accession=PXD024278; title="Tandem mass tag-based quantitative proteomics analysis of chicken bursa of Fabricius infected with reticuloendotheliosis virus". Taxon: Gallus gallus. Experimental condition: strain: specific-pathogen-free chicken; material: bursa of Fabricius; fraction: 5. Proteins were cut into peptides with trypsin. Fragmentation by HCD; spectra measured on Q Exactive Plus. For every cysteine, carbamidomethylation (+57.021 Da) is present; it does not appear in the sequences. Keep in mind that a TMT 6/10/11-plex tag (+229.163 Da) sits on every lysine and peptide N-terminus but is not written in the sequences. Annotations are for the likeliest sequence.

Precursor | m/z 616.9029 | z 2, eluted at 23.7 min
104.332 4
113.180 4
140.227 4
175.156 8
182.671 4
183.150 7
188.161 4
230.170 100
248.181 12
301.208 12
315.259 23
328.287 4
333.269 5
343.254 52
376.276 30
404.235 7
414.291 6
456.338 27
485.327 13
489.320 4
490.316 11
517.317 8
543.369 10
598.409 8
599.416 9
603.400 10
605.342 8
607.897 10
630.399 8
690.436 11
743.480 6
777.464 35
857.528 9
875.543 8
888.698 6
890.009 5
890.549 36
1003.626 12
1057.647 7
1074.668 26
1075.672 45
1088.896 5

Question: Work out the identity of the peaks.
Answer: {"376.276": "y1+ +K", "490.316": "y2+ +N", "603.400": "y3+ +L", "690.436": "y4+ +S", "777.464": "y5+ +S", "890.549": "y6+ +I", "343.254": "b1+ +L", "456.338": "b2+ +I", "543.369": "b3+ +S", "630.399": "b4+ +S", "743.480": "b5+ +L", "857.528": "b6+ +N", "315.259": "a1+", "607.897": "parent-H2O++", "230.170": "whole tag"}

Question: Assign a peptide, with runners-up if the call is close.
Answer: LISSLNK 99%

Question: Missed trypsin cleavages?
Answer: None were missed.